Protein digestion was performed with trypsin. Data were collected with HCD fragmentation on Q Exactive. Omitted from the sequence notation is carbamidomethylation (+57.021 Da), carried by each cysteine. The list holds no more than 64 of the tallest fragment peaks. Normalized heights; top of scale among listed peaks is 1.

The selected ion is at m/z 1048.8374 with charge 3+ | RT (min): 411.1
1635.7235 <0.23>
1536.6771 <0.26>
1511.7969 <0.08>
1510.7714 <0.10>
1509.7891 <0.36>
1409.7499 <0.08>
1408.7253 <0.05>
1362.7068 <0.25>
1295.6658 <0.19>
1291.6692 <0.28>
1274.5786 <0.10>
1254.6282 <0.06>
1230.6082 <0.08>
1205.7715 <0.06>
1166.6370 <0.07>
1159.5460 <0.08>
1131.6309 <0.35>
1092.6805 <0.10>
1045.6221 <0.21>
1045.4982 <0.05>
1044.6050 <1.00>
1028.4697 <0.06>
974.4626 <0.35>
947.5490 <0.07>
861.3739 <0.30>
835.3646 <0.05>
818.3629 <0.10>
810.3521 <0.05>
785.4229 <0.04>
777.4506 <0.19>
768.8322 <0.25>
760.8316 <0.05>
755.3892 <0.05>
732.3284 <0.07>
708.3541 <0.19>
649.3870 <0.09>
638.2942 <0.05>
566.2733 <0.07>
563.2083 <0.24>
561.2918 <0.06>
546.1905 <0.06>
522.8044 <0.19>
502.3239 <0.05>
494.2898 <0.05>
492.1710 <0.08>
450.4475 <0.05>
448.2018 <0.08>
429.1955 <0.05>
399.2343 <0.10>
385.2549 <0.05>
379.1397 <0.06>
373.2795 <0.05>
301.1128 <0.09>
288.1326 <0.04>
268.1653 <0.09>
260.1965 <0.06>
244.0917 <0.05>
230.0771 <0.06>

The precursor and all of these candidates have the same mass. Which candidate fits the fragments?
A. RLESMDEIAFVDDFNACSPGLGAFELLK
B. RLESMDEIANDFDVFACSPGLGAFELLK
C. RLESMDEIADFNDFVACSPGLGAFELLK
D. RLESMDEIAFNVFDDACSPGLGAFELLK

B
The counts of b and y ions that match are 16 for A, 24 for B, 18 for C and 16 for D.

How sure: 0.99
Marked peaks: 230.0771 [int. ND], 260.1965 [y2], 268.1653 [int. PGL], 301.1128 [int. AND], 373.2795 [y3], 379.1397 [int. FAC], 399.2343 [b3], 429.1955 [int. DEIA], 492.1710 [int. NDFD], 502.3239 [y4], 522.8044 [y10²⁺], 649.3870 [y5], 732.3284 [b6], 755.3892 [y14²⁺], 768.8322 [b13²⁺], 777.4506 [y7], 818.3629 [b14²⁺], 861.3739 [b7], 947.5490 [y9], 974.4626 [b8], 1028.4697 [b9-NH3], 1044.6050 [y10], 1045.4982 [b9], 1131.6309 [y11], 1159.5460 [b10], 1274.5786 [b11], 1291.6692 [y12], 1362.7068 [y13], 1509.7891 [y14], 1536.6771 [b13], 1635.7235 [b14]